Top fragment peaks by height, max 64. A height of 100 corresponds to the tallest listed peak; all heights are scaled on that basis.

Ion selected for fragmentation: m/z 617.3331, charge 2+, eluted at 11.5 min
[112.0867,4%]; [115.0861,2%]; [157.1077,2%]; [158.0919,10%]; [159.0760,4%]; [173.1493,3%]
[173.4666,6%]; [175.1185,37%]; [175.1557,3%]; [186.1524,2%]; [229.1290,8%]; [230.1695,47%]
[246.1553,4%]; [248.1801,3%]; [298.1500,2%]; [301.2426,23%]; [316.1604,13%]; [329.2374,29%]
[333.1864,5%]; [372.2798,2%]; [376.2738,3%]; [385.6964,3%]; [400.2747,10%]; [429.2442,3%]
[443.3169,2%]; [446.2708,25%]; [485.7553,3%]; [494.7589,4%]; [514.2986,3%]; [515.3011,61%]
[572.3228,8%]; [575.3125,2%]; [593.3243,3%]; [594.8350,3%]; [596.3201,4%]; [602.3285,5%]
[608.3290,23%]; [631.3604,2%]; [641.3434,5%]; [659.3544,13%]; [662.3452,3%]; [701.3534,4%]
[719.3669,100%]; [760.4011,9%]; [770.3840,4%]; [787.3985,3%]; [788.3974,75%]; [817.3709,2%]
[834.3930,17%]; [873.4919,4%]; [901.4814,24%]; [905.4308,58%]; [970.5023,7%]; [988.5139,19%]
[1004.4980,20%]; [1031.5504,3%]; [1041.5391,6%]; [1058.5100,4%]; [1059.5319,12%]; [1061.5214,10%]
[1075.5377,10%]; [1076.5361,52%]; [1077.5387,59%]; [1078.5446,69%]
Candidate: [TMT6plex]-VADGSEISAR (99%)
Formula: C48[13C]4H89N14[15N]O19
Error: -3.8 ppm
Explained intensity: 69%
Source protein: MICOS complex subunit MIC60 (CTHT_0073820, G0SHY5)
Species: Chaetomium thermophilum
Stretches of unproven order: none
Fragment matches:
112.09	imm. R-NH3
157.11	y1-H2O
158.09	y1-NH3
159.08	int. SA
175.12	y1
229.13	y2-NH3
230.17	whole tag
246.16	y2
301.24	a1
316.16	y3-NH3
329.24	b1
333.19	y3
372.28	a2
400.27	b2
429.24	y4-NH3
446.27	y4
515.30	b3
572.32	b4
575.31	y5
608.33	parent-H2O^2+
631.36	a5
641.34	b5-H2O
659.35	b5
662.35	y6
701.35	y7-H2O
719.37	y7
760.40	a6
770.38	b6-H2O
788.40	b6
817.37	y8-NH3
834.39	y8
901.48	b7
905.43	y9
970.50	b8-H2O
988.51	b8
1041.54	b9-H2O

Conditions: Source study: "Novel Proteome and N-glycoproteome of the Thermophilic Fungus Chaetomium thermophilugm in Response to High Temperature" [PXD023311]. Species: Thermochaetoides thermophila. The sample: strain: CGMCC 3.17990; material: mycelium; medium: CCM medium; time: 3 days growth; temperature: 30, 50 and 55 °C mixed in one TMT set; fraction: 5. Peptides were generated by digestion with trypsin. For these measurements the instrument was Q Exactive Plus and fragmentation was done by HCD.